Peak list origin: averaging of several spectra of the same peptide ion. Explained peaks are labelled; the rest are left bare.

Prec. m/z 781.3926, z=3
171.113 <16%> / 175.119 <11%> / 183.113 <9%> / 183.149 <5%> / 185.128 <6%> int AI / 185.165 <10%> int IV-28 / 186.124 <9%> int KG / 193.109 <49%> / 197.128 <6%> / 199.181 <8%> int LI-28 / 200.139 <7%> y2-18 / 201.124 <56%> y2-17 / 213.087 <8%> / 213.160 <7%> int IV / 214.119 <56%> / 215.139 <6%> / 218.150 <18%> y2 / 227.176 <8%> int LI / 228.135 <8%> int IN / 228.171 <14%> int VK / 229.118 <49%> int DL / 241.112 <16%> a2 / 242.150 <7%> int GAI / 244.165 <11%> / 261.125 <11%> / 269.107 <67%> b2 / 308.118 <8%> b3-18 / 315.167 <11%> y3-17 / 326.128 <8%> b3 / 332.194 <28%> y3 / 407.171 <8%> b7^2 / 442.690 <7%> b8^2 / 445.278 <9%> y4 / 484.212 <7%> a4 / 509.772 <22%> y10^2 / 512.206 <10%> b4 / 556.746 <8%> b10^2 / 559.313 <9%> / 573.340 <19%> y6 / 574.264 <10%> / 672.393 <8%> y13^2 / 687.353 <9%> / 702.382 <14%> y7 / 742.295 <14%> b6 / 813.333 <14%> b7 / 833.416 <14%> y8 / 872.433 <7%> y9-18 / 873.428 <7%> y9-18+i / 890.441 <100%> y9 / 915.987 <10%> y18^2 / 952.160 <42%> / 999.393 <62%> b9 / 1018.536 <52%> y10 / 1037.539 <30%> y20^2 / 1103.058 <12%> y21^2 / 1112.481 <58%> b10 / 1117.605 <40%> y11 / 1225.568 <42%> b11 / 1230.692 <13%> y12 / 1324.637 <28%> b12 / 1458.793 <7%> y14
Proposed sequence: HMGWTEAADLIVKGMEGAINAK (99%)
PTMs: none; Matched intensity: 79%; Bonds covered: 18 of 21; Protein match: Isocitrate dehydrogenase [NADP] (icd, P08200); Order not shown by the fragments: T5-E6, G17-A18, A21-K22

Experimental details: The sample originates from Escherichia coli. Fragmentation mode: HCD.